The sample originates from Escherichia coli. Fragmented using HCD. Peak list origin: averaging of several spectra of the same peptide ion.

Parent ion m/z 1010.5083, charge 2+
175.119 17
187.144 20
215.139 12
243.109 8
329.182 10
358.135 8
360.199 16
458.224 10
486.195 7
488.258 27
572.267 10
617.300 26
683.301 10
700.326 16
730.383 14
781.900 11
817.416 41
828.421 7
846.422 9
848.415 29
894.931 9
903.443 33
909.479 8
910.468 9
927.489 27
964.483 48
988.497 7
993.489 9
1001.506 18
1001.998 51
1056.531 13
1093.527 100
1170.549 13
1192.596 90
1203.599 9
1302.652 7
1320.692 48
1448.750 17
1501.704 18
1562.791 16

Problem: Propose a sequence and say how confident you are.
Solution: TLNENQKVEFSIEQGQR
Confidence: 0.99

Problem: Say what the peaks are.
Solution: y9 at 1093.527, y10 at 1192.596, precursor-NH3 2+ at 1001.998, y8 at 964.483, y11 at 1320.692, y7 at 817.416, y15 2+ at 903.443, y4 at 488.258, b8 at 927.489, y5 at 617.300, a2 at 187.144, precursor-H2O 2+ at 1001.506, y1 at 175.119, y12 at 1448.750, y3 at 360.199, b6 at 700.326, y13 at 1562.791, y6 at 730.383, b9 at 1056.531, b2 at 215.139, y13 2+ at 781.900, b3 at 329.182, b4 at 458.224, b6-NH3 at 683.301, b5 at 572.267, b8-NH3 at 910.468, b10 at 1203.599, y15-NH3 2+ at 894.931, y14 2+ at 846.422, internal-NEN at 358.135, b8-H2O at 909.479, internal-NQ at 243.109, b7 at 828.421, internal-NENQ at 486.195

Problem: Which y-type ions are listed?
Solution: y1, y3, y4, y5, y6, y7, y8, y9, y10, y11, y12, y13, y14 and y15.

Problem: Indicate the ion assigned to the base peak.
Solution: You are looking at y9 at m/z 1093.527, which corresponds to the last 9 residues (EFSIEQGQR), charge 1+.